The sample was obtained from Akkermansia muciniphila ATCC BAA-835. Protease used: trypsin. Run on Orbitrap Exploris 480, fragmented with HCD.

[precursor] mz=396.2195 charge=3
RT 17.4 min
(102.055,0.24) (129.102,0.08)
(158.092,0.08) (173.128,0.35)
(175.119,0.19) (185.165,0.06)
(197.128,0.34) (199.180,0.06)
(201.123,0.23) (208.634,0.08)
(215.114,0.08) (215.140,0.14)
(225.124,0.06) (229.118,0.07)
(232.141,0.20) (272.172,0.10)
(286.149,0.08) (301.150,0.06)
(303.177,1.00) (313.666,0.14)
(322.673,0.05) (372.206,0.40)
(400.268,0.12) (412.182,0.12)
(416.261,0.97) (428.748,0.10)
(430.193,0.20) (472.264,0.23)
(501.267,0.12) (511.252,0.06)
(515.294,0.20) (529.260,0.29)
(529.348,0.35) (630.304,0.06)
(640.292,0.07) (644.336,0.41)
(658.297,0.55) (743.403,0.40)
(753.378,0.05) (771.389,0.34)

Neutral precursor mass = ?
1185.637 Da = 3 × (m/z − 1.00728).

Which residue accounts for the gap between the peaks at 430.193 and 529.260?
The gap comes to 99.067. The residue that fits is valine (V), residue mass 99.068.

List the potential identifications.
KGDEVEIIAGR
Posterior probability: 99%

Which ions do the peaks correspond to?
imm(E) = 102.055 | y1-NH3 = 158.092 | y1 = 175.119 | internal-EV-CO = 201.123 | y4^2+ = 208.634 | y2-NH3 = 215.114 | internal-EV = 229.118 | y2 = 232.141 | y3-NH3 = 286.149 | b3 = 301.150 | y3 = 303.177 | b4-H2O = 412.182 | y4 = 416.261 | b4 = 430.193 | y9^2+ = 501.267 | b5-H2O = 511.252 | b5 = 529.260 | y5 = 529.348 | b6-H2O = 640.292 | b7-H2O = 753.378 | b7 = 771.389
Probably co-isolated: ELSLVEDKPR (3+), giving y2 = 272.172 | y3 = 400.268 | y4 = 515.294 | y5 = 644.336 | y6 = 743.403